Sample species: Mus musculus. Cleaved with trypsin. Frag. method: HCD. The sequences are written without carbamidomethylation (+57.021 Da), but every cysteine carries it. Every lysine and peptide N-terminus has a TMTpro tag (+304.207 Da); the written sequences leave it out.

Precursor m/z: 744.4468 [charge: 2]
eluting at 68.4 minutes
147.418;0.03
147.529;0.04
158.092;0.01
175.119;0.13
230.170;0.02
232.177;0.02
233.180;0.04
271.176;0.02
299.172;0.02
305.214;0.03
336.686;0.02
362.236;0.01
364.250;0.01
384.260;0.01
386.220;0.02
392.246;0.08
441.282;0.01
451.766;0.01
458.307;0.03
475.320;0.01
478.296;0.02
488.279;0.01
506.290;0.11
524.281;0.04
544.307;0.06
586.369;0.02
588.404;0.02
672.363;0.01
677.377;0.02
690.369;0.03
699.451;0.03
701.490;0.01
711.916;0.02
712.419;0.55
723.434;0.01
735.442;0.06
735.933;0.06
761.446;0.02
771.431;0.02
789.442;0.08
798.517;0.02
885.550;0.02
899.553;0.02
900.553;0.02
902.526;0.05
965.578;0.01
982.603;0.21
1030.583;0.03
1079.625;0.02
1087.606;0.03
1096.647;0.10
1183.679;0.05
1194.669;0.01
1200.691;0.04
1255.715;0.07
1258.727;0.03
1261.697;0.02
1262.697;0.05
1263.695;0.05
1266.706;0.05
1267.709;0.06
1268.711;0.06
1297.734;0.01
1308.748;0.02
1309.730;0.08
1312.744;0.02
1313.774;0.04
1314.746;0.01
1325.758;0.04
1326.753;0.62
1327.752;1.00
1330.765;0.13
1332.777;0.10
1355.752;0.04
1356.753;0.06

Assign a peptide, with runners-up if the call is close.
SNPSVLQGLLR, high

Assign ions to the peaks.
y_1-NH3 158.092; y_1 175.119; y_2-NH3 271.176; int(LQG) 299.172; whole tag 305.214; a_1 364.250; y_3-NH3 384.260; b_1 392.246; y_4-NH3 441.282; y_4 458.307; a_2 478.296; b_2-H2O 488.279; b_2 506.290; y_5 586.369; b_4-H2O 672.363; b_4 690.369; y_6 699.451; precursor-H2O 2+ 735.442; precursor-NH3 2+ 735.933; a_5 761.446; b_5-H2O 771.431; b_5 789.442; y_7 798.517; y_8 885.550; b_6 902.526; y_9-NH3 965.578; y_9 982.603; b_7 1030.583; y_10-NH3 1079.625; b_8 1087.606; y_10 1096.647; b_9 1200.691; b_10 1313.774

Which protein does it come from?
E3 ubiquitin-protein ligase UBR4 (Ubr4, A2AN08), residues 4605 to 4615.

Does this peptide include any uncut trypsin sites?
No site was missed.

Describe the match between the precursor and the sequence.
The computed m/z is 744.4469; the error is therefore -0.1 ppm.